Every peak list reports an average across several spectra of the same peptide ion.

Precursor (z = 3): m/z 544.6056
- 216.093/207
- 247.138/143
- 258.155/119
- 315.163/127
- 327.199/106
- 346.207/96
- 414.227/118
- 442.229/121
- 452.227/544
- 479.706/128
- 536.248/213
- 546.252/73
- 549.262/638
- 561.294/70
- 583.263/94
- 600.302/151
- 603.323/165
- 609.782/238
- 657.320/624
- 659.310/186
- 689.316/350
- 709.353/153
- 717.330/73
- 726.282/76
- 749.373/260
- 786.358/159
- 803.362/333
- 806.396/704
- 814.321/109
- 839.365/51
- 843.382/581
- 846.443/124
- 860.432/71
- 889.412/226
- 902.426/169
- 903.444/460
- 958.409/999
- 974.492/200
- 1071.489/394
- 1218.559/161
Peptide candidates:
- SQVVFLDGEGSAHASK, secure
Modifications: none | Monoisotopic mass: 1630.7951 Da | Matched intensity: 50% | Residues the ladder does not order: S1-Q2, S11-A12, H13-K16
Annotation: 958.41 -> y10 | 657.32 -> y7 | 843.38 -> y9 | 1071.49 -> y11 | 609.78 -> y12^2+ | 536.25 -> y11^2+ | 216.09 -> b2 | 659.31 -> y13^2+ | 1218.56 -> y12 | 786.36 -> y8 | 600.30 -> y6 | 247.14 -> internal VF | 479.71 -> y10^2+ | 315.16 -> b3 | 442.23 -> y4 | 414.23 -> b4 | 327.20 -> internal QVV | 346.21 -> internal VVF | 583.26 -> y6-NH3 | 561.29 -> b5

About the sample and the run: The sample under study is from Zea mays. Fragmentation mode: CID.